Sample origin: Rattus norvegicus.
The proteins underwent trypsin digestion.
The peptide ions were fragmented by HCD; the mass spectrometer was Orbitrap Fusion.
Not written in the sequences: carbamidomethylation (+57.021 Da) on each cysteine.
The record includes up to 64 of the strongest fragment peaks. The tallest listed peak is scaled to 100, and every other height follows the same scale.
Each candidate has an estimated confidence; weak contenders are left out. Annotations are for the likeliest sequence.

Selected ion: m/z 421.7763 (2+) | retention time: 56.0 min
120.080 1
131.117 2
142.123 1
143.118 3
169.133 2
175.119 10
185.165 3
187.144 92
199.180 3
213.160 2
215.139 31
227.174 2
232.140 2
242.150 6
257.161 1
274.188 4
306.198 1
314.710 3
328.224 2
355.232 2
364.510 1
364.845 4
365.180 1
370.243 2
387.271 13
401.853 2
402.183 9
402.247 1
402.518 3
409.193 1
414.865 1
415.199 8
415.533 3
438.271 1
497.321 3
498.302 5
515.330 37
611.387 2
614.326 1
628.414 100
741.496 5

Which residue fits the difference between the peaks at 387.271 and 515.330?
gap=128.059; residue=glutamine (Q); residue mass=128.059

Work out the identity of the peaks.
- y5, 628.414
- a2, 187.144
- y4, 515.330
- b2, 215.139
- y3, 387.271
- y1, 175.119
- LQ internal, 242.150
- y6, 741.496
- y4-NH3, 498.302
- y2, 274.188
- LL-CO internal, 199.180
- y5++, 314.710
- y4-H2O, 497.321
- LV-CO internal, 185.165
- y5-NH3, 611.387
- LL internal, 227.174
- LLQ internal, 355.232
- y3-NH3, 370.243
- b3, 328.224
- LV internal, 213.160
- y5-NH3++, 306.198
- b4-H2O, 438.271
- y2-NH3, 257.161

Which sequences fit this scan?
TLLQLVR (0.99)

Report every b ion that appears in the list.
b2 and b3.

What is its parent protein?
NADH dehydrogenase [ubiquinone] 1 beta subcomplex subunit 1 (Ndufb1, P0DN35), residues 2 to 8.